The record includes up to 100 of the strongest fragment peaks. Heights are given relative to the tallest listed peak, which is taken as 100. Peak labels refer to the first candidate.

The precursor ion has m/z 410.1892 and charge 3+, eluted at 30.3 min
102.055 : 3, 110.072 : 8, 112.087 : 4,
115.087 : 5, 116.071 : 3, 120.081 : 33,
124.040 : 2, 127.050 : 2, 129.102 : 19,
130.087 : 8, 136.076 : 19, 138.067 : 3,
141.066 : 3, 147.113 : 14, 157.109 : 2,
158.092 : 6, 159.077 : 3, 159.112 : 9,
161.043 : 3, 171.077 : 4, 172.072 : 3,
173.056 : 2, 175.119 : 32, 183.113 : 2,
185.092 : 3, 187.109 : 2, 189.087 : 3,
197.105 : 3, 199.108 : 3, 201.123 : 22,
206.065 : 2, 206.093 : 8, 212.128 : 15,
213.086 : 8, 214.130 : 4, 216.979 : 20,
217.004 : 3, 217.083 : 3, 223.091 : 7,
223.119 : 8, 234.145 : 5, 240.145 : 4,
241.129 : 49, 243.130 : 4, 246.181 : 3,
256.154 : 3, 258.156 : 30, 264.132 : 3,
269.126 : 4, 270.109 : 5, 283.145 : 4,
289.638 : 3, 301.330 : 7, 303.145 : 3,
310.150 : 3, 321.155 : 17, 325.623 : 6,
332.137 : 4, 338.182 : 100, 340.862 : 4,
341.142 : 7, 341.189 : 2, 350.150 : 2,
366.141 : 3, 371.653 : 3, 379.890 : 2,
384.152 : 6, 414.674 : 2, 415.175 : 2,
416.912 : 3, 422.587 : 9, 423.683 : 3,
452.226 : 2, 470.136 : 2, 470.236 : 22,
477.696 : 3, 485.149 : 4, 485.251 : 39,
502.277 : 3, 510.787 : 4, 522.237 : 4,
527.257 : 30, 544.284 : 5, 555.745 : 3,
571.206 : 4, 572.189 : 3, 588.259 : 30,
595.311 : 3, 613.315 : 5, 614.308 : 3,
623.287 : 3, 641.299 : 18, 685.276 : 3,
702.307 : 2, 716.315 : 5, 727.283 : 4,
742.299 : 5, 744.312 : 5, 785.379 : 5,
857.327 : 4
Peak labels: 175.119 (y_1 +R), 338.182 (y_2 +Y), 485.251 (y_3 +F), 243.130 (y_3^2), 588.259 (y_4 +C), 702.307 (y_5 +N), 258.156 (b_2 +TR), 470.236 (b_4 +PD), 527.257 (b_5 +G), 264.132 (b_5^2), 641.299 (b_6 +N), 321.155 (b_6^2), 744.312 (b_7 +C), 157.109 (y_1-H2O), 158.092 (y_1-NH3), 685.276 (y_5-NH3), 742.299 (y_6-NH3), 371.653 (y_6-NH3^2), 857.327 (y_7-NH3), 477.696 (y_8-NH3^2), 555.745 (y_9-NH3^2), 240.145 (b_2-H2O), 241.129 (b_2-NH3), 452.226 (b_4-H2O), 623.287 (b_6-H2O), 727.283 (b_7-NH3), 716.315 (a_7), 172.072 (int. GN), 173.056 (int. DG), 185.092 (int. PD-CO), 213.086 (int. PD), 270.109 (int. PDG), 384.152 (int. PDGN), 112.087 (immonium R-NH3), 120.081 (immonium F), 136.076 (immonium Y)
Candidates: {"TRPDGNCFYR": "near certain, 99%"}
Modified residues: none
Chemical formula: C52H77N17O16S
Calculated monoisotopic mass: 1227.5455 Da
Share of listed intensity explained: 61%
Bond coverage: 7 of 9
From protein: Ubiquitin thioesterase OTUB1 (Otub1, Q7TQI3)
Order taken from the database: T1-R2, P3-D4

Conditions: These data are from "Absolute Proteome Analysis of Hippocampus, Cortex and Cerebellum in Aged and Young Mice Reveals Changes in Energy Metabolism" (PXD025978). Taxonomy: Mus musculus. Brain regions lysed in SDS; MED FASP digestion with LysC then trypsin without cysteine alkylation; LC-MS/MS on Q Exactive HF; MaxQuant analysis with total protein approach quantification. Sample conditions: strain: C57BL/10J; extract: SDS lysate, MED FASP LysC and trypsin digest. Protein cleavage by trypsin. For these measurements the instrument was Q Exactive HF and fragmentation was done by HCD.